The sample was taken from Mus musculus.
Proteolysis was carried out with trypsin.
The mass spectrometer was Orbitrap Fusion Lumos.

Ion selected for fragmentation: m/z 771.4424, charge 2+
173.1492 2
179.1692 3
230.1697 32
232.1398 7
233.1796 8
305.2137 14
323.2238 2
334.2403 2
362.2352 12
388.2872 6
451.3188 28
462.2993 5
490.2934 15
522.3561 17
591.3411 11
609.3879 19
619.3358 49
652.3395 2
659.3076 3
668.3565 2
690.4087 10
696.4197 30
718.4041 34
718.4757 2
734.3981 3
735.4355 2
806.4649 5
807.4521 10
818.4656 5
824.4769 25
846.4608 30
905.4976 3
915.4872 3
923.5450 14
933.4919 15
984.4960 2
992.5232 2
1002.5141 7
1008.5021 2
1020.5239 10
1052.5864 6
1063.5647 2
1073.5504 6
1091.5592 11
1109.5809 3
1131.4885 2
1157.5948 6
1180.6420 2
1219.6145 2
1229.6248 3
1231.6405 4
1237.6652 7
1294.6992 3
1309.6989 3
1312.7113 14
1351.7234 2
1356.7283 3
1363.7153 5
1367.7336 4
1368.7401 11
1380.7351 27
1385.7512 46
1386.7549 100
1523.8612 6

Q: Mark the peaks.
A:
y1 +K(tmtpro)	451.3188
y2 +A	522.3561
y3 +S	609.3879
y4 +S	696.4197
y5 +Q	824.4769
y6 +V	923.5450
y7 +E	1052.5864
y8 +Q	1180.6420
b1 +(tmtpro)-G	362.2352
b2 +Q	490.2934
b3 +E	619.3358
b4 +V	718.4041
b5 +Q	846.4608
b6 +S	933.4919
b7 +S	1020.5239
b8 +A	1091.5592
y5-18	806.4649
y5-17	807.4521
b6-18	915.4872
b7-18	1002.5141
b8-18	1073.5504
a1	334.2403
a2	462.2993
a3	591.3411
a4	690.4087
a5	818.4656
a6	905.4976
a8	1063.5647
cleaved tag	305.2137

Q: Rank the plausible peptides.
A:
1) (tmtpro)-GQEVQSSAK(tmtpro) - near certain

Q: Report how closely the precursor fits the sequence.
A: The calculated m/z is 771.4426, so the error is -0.2 ppm.

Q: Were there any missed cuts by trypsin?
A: Missed sites: 0.

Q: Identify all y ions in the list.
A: y1, y2, y3, y4, y5, y6, y7 and y8.

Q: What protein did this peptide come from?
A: Keratin, type I cytoskeletal 9 (KRT9, P35527, Homo sapiens), residues 360 to 368.